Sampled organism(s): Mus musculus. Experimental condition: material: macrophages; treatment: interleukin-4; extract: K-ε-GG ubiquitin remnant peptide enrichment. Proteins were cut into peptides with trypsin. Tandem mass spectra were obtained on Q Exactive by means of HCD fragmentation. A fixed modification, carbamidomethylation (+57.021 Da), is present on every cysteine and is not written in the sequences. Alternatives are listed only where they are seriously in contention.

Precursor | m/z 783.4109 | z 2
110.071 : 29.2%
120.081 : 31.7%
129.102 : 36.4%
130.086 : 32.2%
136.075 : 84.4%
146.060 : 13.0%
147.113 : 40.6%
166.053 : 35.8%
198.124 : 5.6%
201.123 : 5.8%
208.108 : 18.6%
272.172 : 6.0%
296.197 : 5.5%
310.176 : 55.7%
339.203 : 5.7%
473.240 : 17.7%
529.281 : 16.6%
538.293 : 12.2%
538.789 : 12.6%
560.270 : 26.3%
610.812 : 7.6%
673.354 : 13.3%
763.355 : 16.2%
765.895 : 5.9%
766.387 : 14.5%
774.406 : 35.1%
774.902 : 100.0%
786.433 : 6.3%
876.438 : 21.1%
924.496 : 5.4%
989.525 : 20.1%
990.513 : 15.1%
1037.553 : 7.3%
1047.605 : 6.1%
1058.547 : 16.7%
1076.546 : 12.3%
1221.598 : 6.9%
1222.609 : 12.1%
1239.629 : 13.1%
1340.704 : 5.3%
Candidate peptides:
1. QPLW[+3.9949]NHLLSYYK - 0.90
Chemical formula: C75H108N18O19 | Precursor neutral mass: 1564.807 Da | Stretches of unproven order: Q1-P2, N5-H6
Peaks accounted for:
110.071 : 29.2% imm. H
120.081 : 31.7% none
129.102 : 36.4% y1-H2O
130.086 : 32.2% y1-NH3
136.075 : 84.4% imm. Y
146.060 : 13.0% none
147.113 : 40.6% y1
166.053 : 35.8% none
198.124 : 5.6% a2
201.123 : 5.8% internal-LS
208.108 : 18.6% b2-H2O
272.172 : 6.0% none
296.197 : 5.5% none
310.176 : 55.7% y2
339.203 : 5.7% b3
473.240 : 17.7% y3
529.281 : 16.6% b4
538.293 : 12.2% b9-H2O++
538.789 : 12.6% b9-H2O++ iso1
560.270 : 26.3% y4
610.812 : 7.6% none
673.354 : 13.3% y5
763.355 : 16.2% b6-NH3
765.895 : 5.9% none
766.387 : 14.5% none
774.406 : 35.1% precursor-H2O++
774.902 : 100.0% precursor-NH3++
786.433 : 6.3% y6
876.438 : 21.1% b7-NH3
924.496 : 5.4% none
989.525 : 20.1% b8-NH3
990.513 : 15.1% none
1037.553 : 7.3% y8
1047.605 : 6.1% none
1058.547 : 16.7% none
1076.546 : 12.3% b9-NH3
1221.598 : 6.9% none
1222.609 : 12.1% none
1239.629 : 13.1% b10-NH3
1340.704 : 5.3% y10